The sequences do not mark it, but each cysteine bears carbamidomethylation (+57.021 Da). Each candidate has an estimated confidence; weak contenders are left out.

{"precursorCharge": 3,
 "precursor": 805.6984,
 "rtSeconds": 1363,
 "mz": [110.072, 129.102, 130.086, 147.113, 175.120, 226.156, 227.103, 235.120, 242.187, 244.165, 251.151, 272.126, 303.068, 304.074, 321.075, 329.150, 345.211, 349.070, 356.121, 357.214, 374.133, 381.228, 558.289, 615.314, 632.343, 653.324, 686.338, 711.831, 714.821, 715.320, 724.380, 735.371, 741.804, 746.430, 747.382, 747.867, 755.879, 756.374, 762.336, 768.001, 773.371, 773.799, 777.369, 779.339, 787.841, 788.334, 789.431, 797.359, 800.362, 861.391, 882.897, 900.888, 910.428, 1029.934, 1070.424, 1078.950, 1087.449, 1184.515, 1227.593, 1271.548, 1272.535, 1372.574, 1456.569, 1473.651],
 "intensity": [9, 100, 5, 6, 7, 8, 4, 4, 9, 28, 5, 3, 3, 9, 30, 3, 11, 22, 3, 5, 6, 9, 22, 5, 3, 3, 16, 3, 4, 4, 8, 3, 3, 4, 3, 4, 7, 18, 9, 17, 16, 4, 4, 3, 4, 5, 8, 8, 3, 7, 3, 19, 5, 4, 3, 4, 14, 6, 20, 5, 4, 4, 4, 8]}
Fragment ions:
147.113 → y1 +K
244.165 → y2 +P
345.211 → y3 +T
686.338 → y6 +PED
773.371 → y7 +S
910.428 → y8 +H
1184.515 → y11 +GGC
1271.548 → y12 +S
1372.574 → y13 +T
1473.651 → y14 +T
787.841 → y15++ +T
900.888 → y17++ +PE
1029.934 → y20++ +GSN
1087.449 → y21++ +N[Deamidated]
768.001 → y22+++ +K
242.187 → b2 +IK
357.214 → b3 +N[Deamidated]
615.314 → b6 +GSN
129.102 → y1-H2O
130.086 → y1-NH3
226.156 → y2-H2O
779.339 → y15-NH3++
1078.950 → y21-NH3++
374.133 → int N[Deamidated]GSN
110.072 → imm(H)
Proposed peptides:
1. IKN[Deamidated]GSNPETTTSGGCHSPEDTPK (0.98)
Formula: C97H155N29O41S | Calculated mass: 2414.0656 Da | Precursor mass error: +3.2 ppm | Cleavages seen: 15 of 22 | Source protein: Golgin subfamily A member 2 (GOLGA2, Q08379) | Residues: 50-72 | Stretches of unproven order: G4-N6, P7-E8, G13-C15, P18-D20

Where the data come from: Sample from Homo sapiens. Recorded for this sample: strain: VCaP; material: prostate cancer cell line. Protease for the digest: trypsin. These are HCD spectra acquired on Q Exactive Plus.